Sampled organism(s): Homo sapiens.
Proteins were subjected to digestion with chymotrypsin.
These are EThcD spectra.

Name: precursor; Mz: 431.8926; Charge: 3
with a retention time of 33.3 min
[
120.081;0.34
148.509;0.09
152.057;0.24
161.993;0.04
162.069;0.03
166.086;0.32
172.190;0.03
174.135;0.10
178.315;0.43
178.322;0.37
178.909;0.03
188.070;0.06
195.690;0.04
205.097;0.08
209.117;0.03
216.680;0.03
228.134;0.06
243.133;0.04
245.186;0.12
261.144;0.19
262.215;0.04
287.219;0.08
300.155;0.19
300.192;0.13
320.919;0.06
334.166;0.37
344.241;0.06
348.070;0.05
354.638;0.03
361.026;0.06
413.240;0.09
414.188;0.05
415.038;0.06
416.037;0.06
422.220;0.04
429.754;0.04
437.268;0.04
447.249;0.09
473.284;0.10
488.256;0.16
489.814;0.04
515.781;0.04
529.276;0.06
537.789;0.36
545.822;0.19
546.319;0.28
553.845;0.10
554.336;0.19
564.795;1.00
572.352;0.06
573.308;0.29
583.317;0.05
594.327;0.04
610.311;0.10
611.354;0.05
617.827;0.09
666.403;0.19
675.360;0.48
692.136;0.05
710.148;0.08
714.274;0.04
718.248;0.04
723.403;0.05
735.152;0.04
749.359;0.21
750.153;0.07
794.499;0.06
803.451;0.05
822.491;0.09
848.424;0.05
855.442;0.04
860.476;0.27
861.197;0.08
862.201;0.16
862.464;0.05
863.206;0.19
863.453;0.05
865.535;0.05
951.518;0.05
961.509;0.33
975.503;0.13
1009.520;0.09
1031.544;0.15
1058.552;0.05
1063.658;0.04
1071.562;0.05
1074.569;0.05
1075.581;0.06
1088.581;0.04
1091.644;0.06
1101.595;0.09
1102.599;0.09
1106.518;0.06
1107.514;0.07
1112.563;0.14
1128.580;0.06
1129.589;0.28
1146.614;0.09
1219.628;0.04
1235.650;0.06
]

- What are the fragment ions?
  166.09 = y1, 749.36 = z7, 848.42 = z8, 961.51 = z9, 529.28 = b9 2+, 1128.58 = b10, 564.80 = b10 2+, 174.14 = c1, 334.17 = c2, 447.25 = c3, 546.32 = c4, 675.36 = c5, 803.45 = c6, 860.48 = c7, 975.50 = c8, 488.26 = c8 2+, 1074.57 = c9, 537.79 = c9 2+, 573.31 = c10 2+, 120.08 = imm F, 1075.58 = c9 isotope

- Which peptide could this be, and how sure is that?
  RC[Carbamidomethyl]LVEKGDVAF
Probability: 99%
Competing matches: -

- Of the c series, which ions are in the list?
  c1, c2, c3, c4, c5, c6, c7, c8, c9 and c10.

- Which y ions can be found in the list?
  y1.

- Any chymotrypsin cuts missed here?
  The peptide has 1, after L3.